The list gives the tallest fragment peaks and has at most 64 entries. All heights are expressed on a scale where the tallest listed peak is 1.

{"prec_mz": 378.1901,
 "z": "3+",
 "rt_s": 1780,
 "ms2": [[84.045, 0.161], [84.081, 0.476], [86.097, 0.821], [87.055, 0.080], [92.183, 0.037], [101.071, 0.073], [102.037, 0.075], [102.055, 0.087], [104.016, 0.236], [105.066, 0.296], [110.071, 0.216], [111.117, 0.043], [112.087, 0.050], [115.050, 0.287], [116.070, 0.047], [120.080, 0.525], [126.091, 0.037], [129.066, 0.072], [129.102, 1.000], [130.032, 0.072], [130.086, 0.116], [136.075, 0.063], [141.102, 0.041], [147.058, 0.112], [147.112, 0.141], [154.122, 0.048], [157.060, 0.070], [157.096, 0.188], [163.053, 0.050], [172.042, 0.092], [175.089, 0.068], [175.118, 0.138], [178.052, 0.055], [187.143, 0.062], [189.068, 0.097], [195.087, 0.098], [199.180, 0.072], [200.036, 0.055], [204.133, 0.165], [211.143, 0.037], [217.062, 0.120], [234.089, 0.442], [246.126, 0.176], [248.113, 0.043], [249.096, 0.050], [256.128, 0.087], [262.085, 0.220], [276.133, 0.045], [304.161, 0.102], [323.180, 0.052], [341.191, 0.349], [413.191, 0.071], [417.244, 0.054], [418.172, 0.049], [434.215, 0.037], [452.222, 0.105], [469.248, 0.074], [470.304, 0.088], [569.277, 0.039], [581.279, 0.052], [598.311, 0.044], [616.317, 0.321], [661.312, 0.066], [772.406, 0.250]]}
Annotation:
  147.112 y1+ +K
  204.133 y2+ +G
  341.191 y3+ +H
  469.248 y4+ +Q
  616.317 y5+ +F
  772.406 y7+ +GV
  262.085 b2+ +SC[+71.0371]
  418.172 b4+ +VG
  129.102 y1-H2O+
  130.086 y1-NH3+
  323.180 y3-H2O+
  452.222 y4-NH3+
  234.089 a2+
  413.191 FQH internal
  84.045 imm Q-NH3
  84.081 imm K-NH3
  101.071 imm Q
  110.071 imm H
  120.080 imm F
Peptide: SC[+71.0371]VGVFQHGK
Chance of being right: 0.99
Chemical formula: C49H77N15O14S; Monoisotopic mass: 1131.5495 Da; Explained intensity: 51%; Bonds covered: 8 of 9; Observed mass: 1131.548 Da; Peptide ends: one end was not made by the enzyme

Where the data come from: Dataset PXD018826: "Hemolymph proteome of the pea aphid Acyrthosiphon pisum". The material is from Acyrthosiphon pisum. The study asks whether facultative bacterial symbionts of the pea aphid affect phenoloxidase, a key innate immune enzyme, in hemolymph under normal and stressed conditions. For the proteomics part, cell-free hemolymph pooled from adults of one aphid clone was separated on 2D gels and major spots were identified by LC-MS/MS. Recorded for this sample: strain: LL01; material: hemolymph; extract: hemolymph supernatant, 2D gel spot, trypsin digest; fraction: 2D gel spot 7. Protease: trypsin. MS instrument: Q Exactive.